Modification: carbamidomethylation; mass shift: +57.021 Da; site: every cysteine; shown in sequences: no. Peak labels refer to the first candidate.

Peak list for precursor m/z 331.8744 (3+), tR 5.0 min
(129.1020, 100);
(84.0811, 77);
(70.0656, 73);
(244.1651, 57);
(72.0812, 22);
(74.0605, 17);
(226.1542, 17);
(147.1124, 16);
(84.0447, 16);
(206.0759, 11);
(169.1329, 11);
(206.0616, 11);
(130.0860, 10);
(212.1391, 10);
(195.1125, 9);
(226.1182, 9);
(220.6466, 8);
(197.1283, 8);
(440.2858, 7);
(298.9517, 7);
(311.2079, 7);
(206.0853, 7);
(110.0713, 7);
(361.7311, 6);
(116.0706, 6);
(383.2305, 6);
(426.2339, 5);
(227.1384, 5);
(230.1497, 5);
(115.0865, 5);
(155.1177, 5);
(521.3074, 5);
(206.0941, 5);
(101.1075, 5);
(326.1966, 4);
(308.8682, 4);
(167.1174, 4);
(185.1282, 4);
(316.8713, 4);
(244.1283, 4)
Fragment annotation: 147.11 y1 | 74.06 y1²⁺ | 440.29 y4 | 220.65 y4²⁺ | 129.10 b2²⁺ | 326.20 b6²⁺ | 130.09 y1-NH3 | 101.11 a1 | 167.12 internal-PP-CO | 169.13 internal-PV-CO | 195.11 internal-PP | 197.13 internal-PV | 226.15 internal-KP | 426.23 internal-KPEA | 70.07 imm P | 72.08 imm V | 84.04 imm E-H2O | 84.08 imm K-NH3
What it could be:
1. KKPEAPPVK (weak, 45%)
2. KKPEAPVPK (weak, 45%)
These differ by one swap of neighbours.

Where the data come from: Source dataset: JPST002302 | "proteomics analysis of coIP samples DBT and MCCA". Species of origin: Mus musculus. Sample details: genotype: wild type; treatment: IgG control pull-down. Protease used: trypsin. Fragmentation by HCD; spectra measured on Q Exactive.